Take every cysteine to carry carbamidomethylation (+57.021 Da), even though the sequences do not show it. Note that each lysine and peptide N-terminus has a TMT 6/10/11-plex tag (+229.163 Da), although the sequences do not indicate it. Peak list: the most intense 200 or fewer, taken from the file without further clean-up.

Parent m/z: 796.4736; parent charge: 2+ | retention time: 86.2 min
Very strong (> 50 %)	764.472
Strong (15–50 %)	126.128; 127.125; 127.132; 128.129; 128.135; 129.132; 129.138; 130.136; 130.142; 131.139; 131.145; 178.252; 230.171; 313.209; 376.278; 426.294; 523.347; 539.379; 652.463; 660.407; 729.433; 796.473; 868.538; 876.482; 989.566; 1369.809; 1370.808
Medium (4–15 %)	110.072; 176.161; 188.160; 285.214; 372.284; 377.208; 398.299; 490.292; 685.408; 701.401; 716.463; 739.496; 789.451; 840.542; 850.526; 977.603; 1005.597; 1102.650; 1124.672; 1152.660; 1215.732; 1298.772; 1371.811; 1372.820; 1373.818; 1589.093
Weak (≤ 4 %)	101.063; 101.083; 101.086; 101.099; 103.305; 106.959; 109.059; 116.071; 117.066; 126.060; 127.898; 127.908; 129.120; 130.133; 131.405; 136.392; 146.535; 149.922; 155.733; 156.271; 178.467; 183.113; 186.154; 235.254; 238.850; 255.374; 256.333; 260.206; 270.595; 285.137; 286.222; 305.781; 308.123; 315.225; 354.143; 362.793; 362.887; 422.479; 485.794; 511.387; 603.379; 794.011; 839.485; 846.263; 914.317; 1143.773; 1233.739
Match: M[Oxidation]LLLSEHFK
Match probability: 0.99
Modified residues: oxidation on M1
Elemental formula: C68[13C]8H124N14[15N]2O18S
Precursor mass error: +7.4 ppm
Matched intensity: 66%
Cleavages seen: 8 of 8
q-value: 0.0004
Taxon: Desulfitobacterium hafniense
Measured neutral mass: 1590.933 Da
Residues the ladder does not order: none
Peaks accounted for:
parent-CH4SO²⁺: 764.472
intact tag: 230.171
y2: 523.347
b3-CH4SO: 539.379
tag reporter: 130.136
y3: 660.407
tag reporter: 129.138
tag reporter: 130.142
tag reporter: 129.132
y1: 376.278
tag reporter: 128.129
tag reporter: 131.139
tag reporter: 127.132
b2-CH4SO: 426.294
tag reporter: 126.128
tag reporter: 127.125
y5: 876.482
y6: 989.566
tag reporter: 128.135
b6-CH4SO: 868.538
tag reporter: 131.145
b4-CH4SO: 652.463
parent²⁺: 796.473
y4: 789.451
b7-CH4SO: 1005.597
y7: 1102.650
b5-CH4SO: 739.496
b2: 490.292
b1: 377.208
y8: 1215.732
Imm-H: 110.072
b8-CH4SO: 1152.660
b4: 716.463
int SEH: 354.143
b3: 603.379
tag reporter: 130.133

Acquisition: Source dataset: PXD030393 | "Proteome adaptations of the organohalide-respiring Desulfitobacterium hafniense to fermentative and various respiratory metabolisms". Taxonomy: Desulfitobacterium hafniense DCB-2. Conditions of this sample: strain: DCB-2; material: cells; extract: OFF-Gel peptide fraction; fraction: 09. Digested with trypsin. MS/MS on Orbitrap Fusion Lumos, fragmentation by HCD.